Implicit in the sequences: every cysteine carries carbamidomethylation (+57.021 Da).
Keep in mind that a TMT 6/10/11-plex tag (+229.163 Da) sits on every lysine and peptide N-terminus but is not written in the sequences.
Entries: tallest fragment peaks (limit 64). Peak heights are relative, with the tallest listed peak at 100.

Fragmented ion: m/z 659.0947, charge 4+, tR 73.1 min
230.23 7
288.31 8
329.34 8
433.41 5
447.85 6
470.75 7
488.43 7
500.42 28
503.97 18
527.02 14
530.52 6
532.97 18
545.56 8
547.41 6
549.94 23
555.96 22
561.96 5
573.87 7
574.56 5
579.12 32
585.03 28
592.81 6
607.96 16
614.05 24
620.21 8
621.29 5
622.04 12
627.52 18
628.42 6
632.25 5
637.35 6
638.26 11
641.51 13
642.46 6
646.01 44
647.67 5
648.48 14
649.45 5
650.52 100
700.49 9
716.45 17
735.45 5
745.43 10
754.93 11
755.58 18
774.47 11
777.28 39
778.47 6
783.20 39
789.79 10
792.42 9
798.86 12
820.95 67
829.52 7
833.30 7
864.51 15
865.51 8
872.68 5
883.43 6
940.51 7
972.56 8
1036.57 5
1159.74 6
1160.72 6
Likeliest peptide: ELLTHHVSPPPASSSSECSLIR, 99%
Molecular formula: C110[13C]4H186N31[15N]O37S
Mass error: +0.6 ppm
From protein: General transcription factor IIH subunit 2 (GTF2H2, Q13888)
Peaks accounted for: {"y2": 288.31, "y4": 488.43, "b12³⁺": 503.97, "b7²⁺": 530.52, "b13³⁺": 532.97, "b8²⁺": 573.87, "y12-H2O²⁺": 638.26, "y5": 648.48, "y5+i": 649.45, "b12²⁺": 754.93, "y6": 777.28, "y6+i": 778.47, "b20³⁺": 783.20, "b13²⁺": 798.86, "y7": 864.51, "y7+i": 865.51}

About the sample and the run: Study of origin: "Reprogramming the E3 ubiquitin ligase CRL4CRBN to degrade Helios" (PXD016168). The specimen is from Homo sapiens. Conditions of this sample: run type: fraction series; strain: Jurkat; material: cells; health: T-cell acute lymphoblastic leukemia cell line; time: 4 hours; tmt channels: vehicle (DMSO) x3, ALV1 1 µM, ALV2 1 µM; fraction: 24. Protease used: trypsin. Which instrument and fragmentation? Orbitrap Fusion Lumos and CID. Fragments were measured at unit resolution, so match them within 0.5 m/z.